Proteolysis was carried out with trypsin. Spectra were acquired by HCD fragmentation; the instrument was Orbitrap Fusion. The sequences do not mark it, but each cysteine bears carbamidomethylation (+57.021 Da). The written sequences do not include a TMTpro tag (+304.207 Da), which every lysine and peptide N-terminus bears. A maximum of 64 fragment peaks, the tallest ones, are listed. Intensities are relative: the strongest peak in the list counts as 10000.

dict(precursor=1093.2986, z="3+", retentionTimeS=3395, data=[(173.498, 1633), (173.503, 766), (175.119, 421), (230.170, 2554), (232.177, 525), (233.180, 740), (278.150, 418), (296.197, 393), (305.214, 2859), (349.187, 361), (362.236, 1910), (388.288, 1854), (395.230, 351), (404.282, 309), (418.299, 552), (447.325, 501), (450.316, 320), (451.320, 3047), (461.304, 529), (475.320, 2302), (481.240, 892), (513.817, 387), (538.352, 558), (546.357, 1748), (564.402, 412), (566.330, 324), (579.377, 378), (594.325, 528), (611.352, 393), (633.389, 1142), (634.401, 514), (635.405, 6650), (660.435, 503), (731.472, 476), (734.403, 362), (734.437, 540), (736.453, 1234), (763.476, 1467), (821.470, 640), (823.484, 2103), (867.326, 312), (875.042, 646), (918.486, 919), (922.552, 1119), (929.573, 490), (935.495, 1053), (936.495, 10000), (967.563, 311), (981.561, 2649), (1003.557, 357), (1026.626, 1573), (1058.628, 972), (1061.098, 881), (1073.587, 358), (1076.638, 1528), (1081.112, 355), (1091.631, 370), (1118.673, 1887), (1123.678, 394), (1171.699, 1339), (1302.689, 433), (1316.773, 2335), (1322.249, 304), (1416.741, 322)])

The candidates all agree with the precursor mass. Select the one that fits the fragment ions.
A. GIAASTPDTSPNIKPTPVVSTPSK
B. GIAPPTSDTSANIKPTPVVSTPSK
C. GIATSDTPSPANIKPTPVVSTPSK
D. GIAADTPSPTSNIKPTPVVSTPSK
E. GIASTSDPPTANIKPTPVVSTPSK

Select E (GIASTSDPPTANIKPTPVVSTPSK). b and y ion matches: 16 for A, 16 for B, 17 for C, 16 for D and 21 for E.

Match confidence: 0.99
Ion assignments: 451.320 y1, 538.352 y2, 635.405 y3, 736.453 y4, 823.484 y5, 922.552 y6, 1118.673 y8, 1316.773 y10, 875.042 y11++, 1171.699 y17++, 362.236 b1, 475.320 b2, 546.357 b3, 633.389 b4, 734.437 b5, 821.470 b6, 936.495 b7, 1302.689 b11, 1416.741 b12, 981.561 b14++, 1322.249 b21++, 918.486 b7-H2O, 447.325 a2, 296.197 PVV internal, 395.230 PTPV internal, 481.240 PPTAN internal, 594.325 PPTANI internal, 660.435 NIK internal, 731.472 ANIK internal, 929.573 PTANIK internal, 305.214 whole tag